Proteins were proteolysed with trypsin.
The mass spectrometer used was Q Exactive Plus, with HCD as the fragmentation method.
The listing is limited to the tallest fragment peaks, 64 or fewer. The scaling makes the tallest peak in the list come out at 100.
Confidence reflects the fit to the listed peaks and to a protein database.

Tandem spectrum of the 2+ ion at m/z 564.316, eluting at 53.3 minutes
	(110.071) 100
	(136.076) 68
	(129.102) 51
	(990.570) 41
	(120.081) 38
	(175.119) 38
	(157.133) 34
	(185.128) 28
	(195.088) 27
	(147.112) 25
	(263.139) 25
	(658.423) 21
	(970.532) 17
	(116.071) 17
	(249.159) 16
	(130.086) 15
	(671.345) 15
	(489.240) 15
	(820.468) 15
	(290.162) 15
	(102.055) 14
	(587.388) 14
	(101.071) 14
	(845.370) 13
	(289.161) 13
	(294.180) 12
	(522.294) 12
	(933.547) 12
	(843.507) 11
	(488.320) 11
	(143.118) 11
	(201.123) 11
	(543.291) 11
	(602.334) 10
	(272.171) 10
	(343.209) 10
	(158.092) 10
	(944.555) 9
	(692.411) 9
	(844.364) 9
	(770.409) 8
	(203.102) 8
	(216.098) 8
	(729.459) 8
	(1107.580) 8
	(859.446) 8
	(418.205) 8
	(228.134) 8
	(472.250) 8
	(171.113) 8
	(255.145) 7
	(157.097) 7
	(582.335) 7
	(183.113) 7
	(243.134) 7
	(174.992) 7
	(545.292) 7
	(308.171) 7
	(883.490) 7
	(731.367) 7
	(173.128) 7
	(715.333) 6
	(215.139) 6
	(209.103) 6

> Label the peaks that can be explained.
  175.119 y1
  692.411 y6
  820.468 y7
  933.547 y8
  990.570 y9
  195.088 b2
  308.171 b3
  158.092 y1-17
  290.162 b3-18
  101.071 Q immonium
  110.071 H immonium
  120.081 F immonium

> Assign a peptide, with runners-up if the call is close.
1) HGLQTVGIFR (90%)
Apparently also in the isolation window: LATNAAVTVLR [z=2] - b2 185.128, y4 488.320, y5 587.388, y6 658.423, y7 729.459, y8 843.507, y9 944.555